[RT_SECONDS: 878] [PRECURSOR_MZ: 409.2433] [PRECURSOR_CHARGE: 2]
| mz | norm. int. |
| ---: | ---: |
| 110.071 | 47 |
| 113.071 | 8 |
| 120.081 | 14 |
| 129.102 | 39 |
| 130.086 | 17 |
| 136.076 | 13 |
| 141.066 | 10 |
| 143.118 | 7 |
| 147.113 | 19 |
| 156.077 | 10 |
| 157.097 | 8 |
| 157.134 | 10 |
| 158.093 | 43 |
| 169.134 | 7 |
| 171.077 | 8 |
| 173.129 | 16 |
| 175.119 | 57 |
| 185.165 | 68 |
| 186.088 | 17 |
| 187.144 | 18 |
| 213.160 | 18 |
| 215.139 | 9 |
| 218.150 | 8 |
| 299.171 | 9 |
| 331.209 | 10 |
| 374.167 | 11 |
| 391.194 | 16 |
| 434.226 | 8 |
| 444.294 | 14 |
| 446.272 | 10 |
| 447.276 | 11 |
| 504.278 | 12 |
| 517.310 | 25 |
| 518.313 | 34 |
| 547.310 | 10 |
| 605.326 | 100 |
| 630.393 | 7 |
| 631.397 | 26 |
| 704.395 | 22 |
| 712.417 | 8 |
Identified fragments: y1-NH3 = 158.093; y1 = 175.119; a2 = 185.165; int(TI-CO) = 187.144; b2 = 213.160; int(TI) = 215.139; y3-NH3 = 374.167; y3 = 391.194; y4 = 504.278; y5 = 605.326; y6 = 704.395
Proposed peptide: IVTITDR [99%]
Modifications: none
Elemental formula: C35H64N10O12
Monoisotopic mass: 816.4705 Da
Precursor mass error: +1.9 ppm
Explained intensity: 46%
Bond coverage: 5 of 6
Termini: one end was not made by the enzyme

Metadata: Proteins were proteolysed with trypsin. Precursor fragmentation: HCD.